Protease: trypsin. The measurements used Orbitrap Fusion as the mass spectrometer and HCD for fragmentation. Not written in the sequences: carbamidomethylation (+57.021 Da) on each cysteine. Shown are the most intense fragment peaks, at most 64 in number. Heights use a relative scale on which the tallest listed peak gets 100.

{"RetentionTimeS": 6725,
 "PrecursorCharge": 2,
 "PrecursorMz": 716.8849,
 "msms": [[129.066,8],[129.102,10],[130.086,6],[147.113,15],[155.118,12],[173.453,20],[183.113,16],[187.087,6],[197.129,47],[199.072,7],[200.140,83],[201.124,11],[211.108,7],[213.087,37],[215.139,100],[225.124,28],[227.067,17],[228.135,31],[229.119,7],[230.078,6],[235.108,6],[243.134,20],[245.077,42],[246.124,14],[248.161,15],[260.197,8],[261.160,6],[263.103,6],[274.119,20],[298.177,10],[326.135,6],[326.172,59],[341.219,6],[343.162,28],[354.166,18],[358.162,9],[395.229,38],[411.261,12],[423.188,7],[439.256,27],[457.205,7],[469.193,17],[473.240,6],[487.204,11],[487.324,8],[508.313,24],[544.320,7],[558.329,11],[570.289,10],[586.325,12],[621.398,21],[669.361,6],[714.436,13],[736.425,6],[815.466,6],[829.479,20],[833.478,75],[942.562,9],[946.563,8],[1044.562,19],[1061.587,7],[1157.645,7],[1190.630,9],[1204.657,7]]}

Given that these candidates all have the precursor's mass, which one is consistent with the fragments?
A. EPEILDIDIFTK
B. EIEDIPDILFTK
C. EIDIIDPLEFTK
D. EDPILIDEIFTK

B
Ion types: b and y; matched: 5 for A, 12 for B, 6 for C and 5 for D.

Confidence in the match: secure, 99%
Explained peaks:
m/z 147.113: y1
m/z 248.161: y2
m/z 395.229: y3
m/z 508.313: y4
m/z 621.398: y5
m/z 736.425: y6
m/z 833.478: y7
m/z 946.563: y8
m/z 1061.587: y9
m/z 1190.630: y10
m/z 243.134: b2
m/z 487.204: b4
m/z 129.102: y1-H2O
m/z 130.086: y1-NH3
m/z 815.466: y7-H2O
m/z 1044.562: y9-NH3
m/z 225.124: b2-H2O
m/z 354.166: b3-H2O
m/z 469.193: b4-H2O
m/z 215.139: a2
m/z 326.172: int DIP
m/z 358.162: int IED
m/z 439.256: int IPDI
m/z 586.325: int PDILF